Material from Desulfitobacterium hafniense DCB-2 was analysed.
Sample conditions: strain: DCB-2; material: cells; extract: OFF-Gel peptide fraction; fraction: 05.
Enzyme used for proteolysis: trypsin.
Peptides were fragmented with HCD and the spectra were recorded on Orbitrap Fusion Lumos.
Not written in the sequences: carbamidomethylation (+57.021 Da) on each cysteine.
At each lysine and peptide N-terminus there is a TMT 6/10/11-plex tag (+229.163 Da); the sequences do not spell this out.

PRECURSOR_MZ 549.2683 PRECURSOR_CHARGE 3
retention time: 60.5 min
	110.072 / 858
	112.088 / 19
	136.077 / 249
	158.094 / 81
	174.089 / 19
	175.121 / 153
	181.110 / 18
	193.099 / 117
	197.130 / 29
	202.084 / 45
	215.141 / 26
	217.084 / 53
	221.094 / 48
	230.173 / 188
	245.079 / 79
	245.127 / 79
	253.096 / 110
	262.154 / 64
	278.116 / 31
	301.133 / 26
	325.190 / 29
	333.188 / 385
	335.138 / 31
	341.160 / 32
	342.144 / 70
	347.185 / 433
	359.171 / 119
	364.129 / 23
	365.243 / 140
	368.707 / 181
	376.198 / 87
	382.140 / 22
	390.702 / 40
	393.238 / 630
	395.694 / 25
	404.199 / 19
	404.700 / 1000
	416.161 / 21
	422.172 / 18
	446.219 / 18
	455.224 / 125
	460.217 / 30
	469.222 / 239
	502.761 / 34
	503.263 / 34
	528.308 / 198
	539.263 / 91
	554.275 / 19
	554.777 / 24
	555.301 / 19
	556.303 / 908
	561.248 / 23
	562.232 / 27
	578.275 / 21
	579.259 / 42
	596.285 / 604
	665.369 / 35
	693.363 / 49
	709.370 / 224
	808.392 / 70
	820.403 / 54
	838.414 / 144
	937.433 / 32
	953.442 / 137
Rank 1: YYHDEIGYNSR
Confidence in the match: very strong
Mods: only the fixed ones
Calculated mass: 1644.7735 Da
Precursor mass error: +5.8 ppm
From protein: Glutamine--scyllo-inositol transaminase (Dhaf_4493, B8FWJ6)
Protein positions: 220-230
Precursor neutral mass: 1644.783 Da
Identified fragments: y1 = 175.121; y2 = 262.154; y3 = 376.198; y4 = 539.263; y5 = 596.285; y6 = 709.370; y7 = 838.414; y8 = 953.442; b1 = 393.238; b2 = 556.303; b3 = 693.363; b3²⁺ = 347.185; b4 = 808.392; b4²⁺ = 404.700; b5 = 937.433; b5²⁺ = 469.222; b7²⁺ = 554.275; y1-NH3 = 158.094; y2-NH3 = 245.127; y3-NH3 = 359.171; y5-H2O = 578.275; y5-NH3 = 579.259; y7-H2O = 820.403; b4-H2O²⁺ = 395.694; b5-H2O²⁺ = 460.217; a1 = 365.243; a2 = 528.308; a3 = 665.369; NS-CO internal = 174.089; GY-CO internal = 193.099; NS internal = 202.084; DE-CO internal = 217.084; GY internal = 221.094; DE internal = 245.079; HD internal = 253.096; YN internal = 278.116; YH internal = 301.133; GYN internal = 335.138; HDE-H2O internal = 364.129; HDE internal = 382.140; YHD internal = 416.161; GYNS internal = 422.172; imm. H = 110.072; imm. R-NH3 = 112.088; imm. Y = 136.077; intact tag = 230.173; b7²⁺+i = 554.777